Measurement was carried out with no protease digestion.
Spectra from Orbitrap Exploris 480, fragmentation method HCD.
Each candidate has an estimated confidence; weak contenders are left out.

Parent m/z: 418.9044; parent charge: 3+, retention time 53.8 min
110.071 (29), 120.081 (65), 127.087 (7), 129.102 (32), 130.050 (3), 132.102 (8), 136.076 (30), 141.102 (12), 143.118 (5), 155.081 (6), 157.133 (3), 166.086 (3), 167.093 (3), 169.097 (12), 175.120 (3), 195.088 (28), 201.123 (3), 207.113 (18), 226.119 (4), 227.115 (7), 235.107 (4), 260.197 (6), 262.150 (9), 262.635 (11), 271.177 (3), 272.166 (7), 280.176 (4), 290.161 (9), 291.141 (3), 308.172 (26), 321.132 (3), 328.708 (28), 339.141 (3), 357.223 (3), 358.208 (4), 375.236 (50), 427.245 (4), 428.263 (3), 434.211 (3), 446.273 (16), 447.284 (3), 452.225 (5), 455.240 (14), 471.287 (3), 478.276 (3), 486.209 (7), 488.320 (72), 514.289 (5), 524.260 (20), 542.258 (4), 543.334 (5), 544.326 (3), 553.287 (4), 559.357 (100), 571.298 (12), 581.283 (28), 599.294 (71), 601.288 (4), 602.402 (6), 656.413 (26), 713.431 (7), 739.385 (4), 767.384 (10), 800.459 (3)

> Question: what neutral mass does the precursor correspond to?
1253.691 Da [(m/z − 1.00728) × 3].

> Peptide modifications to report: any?
None to report.

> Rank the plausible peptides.
HGIFSGPAISRI
Estimated confidence: 0.99

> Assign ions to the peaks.
imm H	110.071
imm F	120.081
int(GP-CO)	127.087
y1	132.102
int(PA-CO)	141.102
int(GP)	155.081
a2	167.093
int(PA)	169.097
b2	195.088
int(IS)	201.123
int(FS-CO)	207.113
int(GPA)	226.119
int(FS)	235.107
b5-H2O++	262.635
y2-NH3	271.177
b3-H2O	290.161
b3	308.172
y6++	328.708
y7++	357.223
y3-NH3	358.208
y3	375.236
a4	427.245
int(AISR)	428.263
b4	455.240
y4	488.320
b5-H2O	524.260
y5	559.357
a6	571.298
b6-H2O	581.283
b6	599.294
y6	656.413
y7	713.431
a8	739.385
b8	767.384
y8	800.459

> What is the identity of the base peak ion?
m/z 559.357 represents y5, namely the last 5 residues (AISRI), charge 1+.